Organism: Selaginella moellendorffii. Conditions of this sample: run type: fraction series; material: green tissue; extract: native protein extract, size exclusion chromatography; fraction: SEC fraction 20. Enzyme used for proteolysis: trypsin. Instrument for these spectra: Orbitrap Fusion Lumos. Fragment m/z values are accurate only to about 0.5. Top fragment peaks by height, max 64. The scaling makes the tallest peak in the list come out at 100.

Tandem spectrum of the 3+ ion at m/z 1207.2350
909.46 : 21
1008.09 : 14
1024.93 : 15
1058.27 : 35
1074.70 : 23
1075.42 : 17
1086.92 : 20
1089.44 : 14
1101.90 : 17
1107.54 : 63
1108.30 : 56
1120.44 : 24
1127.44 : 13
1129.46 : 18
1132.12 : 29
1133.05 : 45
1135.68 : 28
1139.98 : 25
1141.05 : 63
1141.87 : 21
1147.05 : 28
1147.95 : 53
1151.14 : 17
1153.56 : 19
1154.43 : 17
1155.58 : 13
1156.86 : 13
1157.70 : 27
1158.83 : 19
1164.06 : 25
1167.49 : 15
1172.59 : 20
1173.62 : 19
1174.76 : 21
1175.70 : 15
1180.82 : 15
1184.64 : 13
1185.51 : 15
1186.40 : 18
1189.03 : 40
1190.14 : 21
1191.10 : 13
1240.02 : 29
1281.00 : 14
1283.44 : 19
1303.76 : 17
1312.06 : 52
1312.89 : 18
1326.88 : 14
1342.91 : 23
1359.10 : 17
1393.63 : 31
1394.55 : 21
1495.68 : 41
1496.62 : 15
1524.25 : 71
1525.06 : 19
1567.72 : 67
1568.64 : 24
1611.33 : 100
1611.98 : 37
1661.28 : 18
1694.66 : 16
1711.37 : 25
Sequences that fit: {"VVTVSSGGM(ox)YGSSLTEDLQYSDDKFN(deam)GLVQYSR": 0.70, "VVTVSSGGM(ox)YGSSLTEDLQ(deam)YSDDKFNGLVQYSR": 0.10, "VVTVSSGGM(ox)YGSSLTEDLQYSDDKFNGLVQ(deam)YSR": 0.05}
The peaks do not settle the modification site.
Measured neutral mass: 3618.683 Da
Assigned peaks, taking the likeliest candidate:
1024.93  y17²⁺
1074.70  y29³⁺
1089.44  y18²⁺ or b21²⁺
1107.54  y30³⁺
1139.98  y19²⁺
1147.05  b22²⁺
1240.02  y21²⁺
1312.06  y23²⁺
1393.63  y24²⁺
1495.68  y26²⁺
1524.25  y27²⁺
1567.72  y28²⁺
1611.33  y29²⁺
1711.37  y31²⁺